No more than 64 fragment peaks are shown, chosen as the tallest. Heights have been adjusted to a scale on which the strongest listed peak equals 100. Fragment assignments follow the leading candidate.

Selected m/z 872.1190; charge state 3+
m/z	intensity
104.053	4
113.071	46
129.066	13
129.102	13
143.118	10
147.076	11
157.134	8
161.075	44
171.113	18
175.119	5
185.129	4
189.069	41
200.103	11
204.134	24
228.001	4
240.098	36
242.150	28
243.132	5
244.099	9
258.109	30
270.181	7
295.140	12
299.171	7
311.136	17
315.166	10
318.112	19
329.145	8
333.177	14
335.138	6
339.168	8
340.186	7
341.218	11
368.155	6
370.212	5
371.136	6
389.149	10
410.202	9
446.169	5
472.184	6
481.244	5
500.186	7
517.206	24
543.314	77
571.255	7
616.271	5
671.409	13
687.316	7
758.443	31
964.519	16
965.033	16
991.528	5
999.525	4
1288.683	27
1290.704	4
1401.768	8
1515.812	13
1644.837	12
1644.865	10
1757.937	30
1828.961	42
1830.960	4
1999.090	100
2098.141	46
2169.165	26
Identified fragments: 1999.090 y18; 2098.141 y19; 189.069 b2; 517.206 b6; 616.271 b7; 129.102 y1-H2O; 991.528 y18-NH3 2+; 161.075 a2; 315.166 internal NLS; 329.145 internal PSGS; 104.053 Imm-M
Best hit: GMPSGSVSIKNLSFSYTSDSIPVIK
Certainty: 60%
Measured neutral mass: 2613.335 Da

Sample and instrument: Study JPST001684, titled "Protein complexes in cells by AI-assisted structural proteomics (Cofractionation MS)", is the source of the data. The sample was taken from Bacillus subtilis subsp. subtilis str. 168. Sample details: strain: 168. Protease used: trypsin. These spectra were measured on Q Exactive.